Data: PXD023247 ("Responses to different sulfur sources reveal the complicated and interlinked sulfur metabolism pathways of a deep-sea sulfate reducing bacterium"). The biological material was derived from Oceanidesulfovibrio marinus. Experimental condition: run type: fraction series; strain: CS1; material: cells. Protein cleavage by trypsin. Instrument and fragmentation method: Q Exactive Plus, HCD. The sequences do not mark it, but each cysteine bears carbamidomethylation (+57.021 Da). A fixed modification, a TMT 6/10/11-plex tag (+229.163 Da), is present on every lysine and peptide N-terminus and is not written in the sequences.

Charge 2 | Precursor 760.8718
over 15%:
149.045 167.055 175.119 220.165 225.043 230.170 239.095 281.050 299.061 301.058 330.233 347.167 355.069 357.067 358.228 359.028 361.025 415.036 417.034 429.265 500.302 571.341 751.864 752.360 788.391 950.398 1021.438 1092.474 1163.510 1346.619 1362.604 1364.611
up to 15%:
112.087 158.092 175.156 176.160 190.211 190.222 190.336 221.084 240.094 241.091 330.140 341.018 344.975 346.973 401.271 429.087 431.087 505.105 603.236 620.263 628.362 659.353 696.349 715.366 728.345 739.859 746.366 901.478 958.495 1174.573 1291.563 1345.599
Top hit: QAAAGCIGSEGDR, very high
Calculated monoisotopic mass: 1519.7252 Da
Precursor error: +2.5 ppm
Backbone bonds with an ion: 10 of 12
Source protein: glutamate synthase (NADPH) (DQK91_01380, A0A6P1ZLD3)
Protein's organism: Oceanidesulfovibrio marinus
Observed mass: 1519.729 Da
Peptide ends: one end was not made by the enzyme
Annotated peaks: 112.087 -> imm(R-NH3), 158.092 -> y1-NH3, 175.119 -> y1, 230.170 -> cleaved tag, 330.140 -> y3-NH3, 330.233 -> a1, 347.167 -> y3, 358.228 -> b1, 401.271 -> a2, 429.265 -> b2, 500.302 -> b3, 571.341 -> b4, 603.236 -> y6-NH3, 620.263 -> y6, 628.362 -> b5, 751.864 -> prec-H2O 2+, 752.360 -> prec-NH3 2+, 788.391 -> b6, 901.478 -> b7, 950.398 -> y9, 958.495 -> b8, 1021.438 -> y10, 1092.474 -> y11, 1163.510 -> y12, 1174.573 -> b10, 1346.619 -> b12